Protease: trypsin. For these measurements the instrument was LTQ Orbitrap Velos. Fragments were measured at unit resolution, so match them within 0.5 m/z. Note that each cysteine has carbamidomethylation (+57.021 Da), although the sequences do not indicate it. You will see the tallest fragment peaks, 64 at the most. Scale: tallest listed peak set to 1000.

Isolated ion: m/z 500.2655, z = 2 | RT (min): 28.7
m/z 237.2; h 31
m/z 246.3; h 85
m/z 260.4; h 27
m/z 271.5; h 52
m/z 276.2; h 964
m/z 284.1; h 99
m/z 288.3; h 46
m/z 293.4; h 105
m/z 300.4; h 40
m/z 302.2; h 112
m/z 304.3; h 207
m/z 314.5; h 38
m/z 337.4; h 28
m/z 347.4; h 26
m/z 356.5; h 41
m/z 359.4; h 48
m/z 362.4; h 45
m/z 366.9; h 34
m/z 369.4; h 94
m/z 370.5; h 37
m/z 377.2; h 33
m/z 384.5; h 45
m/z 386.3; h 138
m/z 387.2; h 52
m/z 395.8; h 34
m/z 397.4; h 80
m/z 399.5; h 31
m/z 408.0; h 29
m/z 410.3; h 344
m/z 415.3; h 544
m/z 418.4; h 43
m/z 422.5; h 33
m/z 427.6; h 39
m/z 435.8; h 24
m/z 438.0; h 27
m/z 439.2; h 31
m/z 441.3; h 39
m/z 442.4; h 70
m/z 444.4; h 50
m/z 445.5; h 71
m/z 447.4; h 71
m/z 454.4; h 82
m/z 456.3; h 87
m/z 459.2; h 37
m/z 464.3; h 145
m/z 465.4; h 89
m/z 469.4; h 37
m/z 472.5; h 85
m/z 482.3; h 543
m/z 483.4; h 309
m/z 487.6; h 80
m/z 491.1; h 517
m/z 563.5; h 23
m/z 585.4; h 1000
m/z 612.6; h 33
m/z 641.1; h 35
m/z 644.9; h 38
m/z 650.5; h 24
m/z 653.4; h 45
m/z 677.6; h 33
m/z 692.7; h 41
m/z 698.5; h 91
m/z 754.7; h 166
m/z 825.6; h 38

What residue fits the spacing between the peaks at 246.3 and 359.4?
Subtraction gives 113.1, which matches the residue mass of leucine or isoleucine (L/I) (113.1).

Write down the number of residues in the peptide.
Residue count: 8.

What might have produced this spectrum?
EREEPIAR (prob. 0.90)

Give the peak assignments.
{"246.3": "y2", "293.4": "y5 2+", "359.4": "y3", "397.4": "b3-H2O", "415.3": "b3", "456.3": "y4", "491.1": "precursor-H2O 2+", "585.4": "y5", "825.6": "b7"}

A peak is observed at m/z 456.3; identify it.
m/z: 456.3 | Ion: y4 | Description: the last 4 residues (PIAR), charge 1+

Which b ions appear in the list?
b3 and b7.

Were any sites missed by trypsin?
missed=1; after R2.

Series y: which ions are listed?
y2, y3, y4 and y5.